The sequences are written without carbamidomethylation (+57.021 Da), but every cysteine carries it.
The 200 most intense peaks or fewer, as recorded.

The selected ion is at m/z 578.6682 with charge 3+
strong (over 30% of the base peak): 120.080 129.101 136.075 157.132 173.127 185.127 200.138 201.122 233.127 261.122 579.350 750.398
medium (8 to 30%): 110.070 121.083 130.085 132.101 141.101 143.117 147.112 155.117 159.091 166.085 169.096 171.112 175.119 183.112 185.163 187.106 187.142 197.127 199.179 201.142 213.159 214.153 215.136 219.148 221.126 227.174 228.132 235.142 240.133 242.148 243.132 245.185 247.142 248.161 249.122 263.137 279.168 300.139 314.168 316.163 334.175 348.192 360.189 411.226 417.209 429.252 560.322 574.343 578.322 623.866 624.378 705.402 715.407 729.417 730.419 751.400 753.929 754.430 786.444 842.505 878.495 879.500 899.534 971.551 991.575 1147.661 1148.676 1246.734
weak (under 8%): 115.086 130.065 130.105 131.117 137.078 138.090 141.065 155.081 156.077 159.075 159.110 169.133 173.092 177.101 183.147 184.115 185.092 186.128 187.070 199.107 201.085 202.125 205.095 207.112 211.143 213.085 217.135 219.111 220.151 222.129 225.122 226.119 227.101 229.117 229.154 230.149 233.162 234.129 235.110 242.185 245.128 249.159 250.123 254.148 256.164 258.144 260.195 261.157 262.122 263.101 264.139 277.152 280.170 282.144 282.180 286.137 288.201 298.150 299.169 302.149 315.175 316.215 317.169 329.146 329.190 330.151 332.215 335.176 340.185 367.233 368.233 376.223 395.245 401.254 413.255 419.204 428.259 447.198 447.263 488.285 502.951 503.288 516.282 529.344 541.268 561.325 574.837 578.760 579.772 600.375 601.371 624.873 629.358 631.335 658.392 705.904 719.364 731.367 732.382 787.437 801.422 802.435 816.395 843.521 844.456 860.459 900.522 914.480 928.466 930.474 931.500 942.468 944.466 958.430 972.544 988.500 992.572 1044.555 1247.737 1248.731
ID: NLPYVGVLKPEIYTK
Conf.: 99%
Modifications: none | Chemical formula: C83H132N18O22 | Precursor mass error: +3.7 ppm | Share of listed intensity explained: 26% | Bond coverage: 10 of 14 | Observed mass: 1732.983 Da
Peak annotations: 129.101 (y1-H2O+) | 130.085 (y1-NH3+) | 130.105 (y1-H2O+ M+1) | 136.075 (Y immonium) | 137.078 (Y immonium M+1) | 147.112 (y1+) | 200.138 (a2+) | 201.142 (a2+ M+1) | 228.132 (b2+) | 230.149 (y2-H2O+) | 248.161 (y2+) | 254.148 (y4-NH3++) | 256.164 (int. VGV) | 340.185 (int. PEI) | 360.189 (int. PYV) | 411.226 (y3+) | 417.209 (int. PYVG) | 502.951 (y13+++) | 503.288 (y13+++ M+1) | 516.282 (int. PYVGV) | 574.343 (y10++) | 623.866 (y11++) | 629.358 (int. PYVGVL) | 705.402 (y12++) | 705.904 (y12++ M+1) | 732.382 (y6-H2O+) | 750.398 (y6+) | 751.400 (y6+ M+1) | 753.929 (y13++) | 754.430 (y13++ M+1) | 878.495 (y7+) | 879.500 (y7+ M+1) | 991.575 (y8+) | 992.572 (y8+ M+1) | 1147.661 (y10+) | 1246.734 (y11+) | 1247.737 (y11+ M+1) | 1248.731 (y11+ M+2)

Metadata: Sample details: organism: human gut metagenome; material: feces (ex vivo cultured gut microbiota). The digestion used trypsin. The instrument in this experiment was Orbitrap Exploris 480; ions were fragmented by HCD.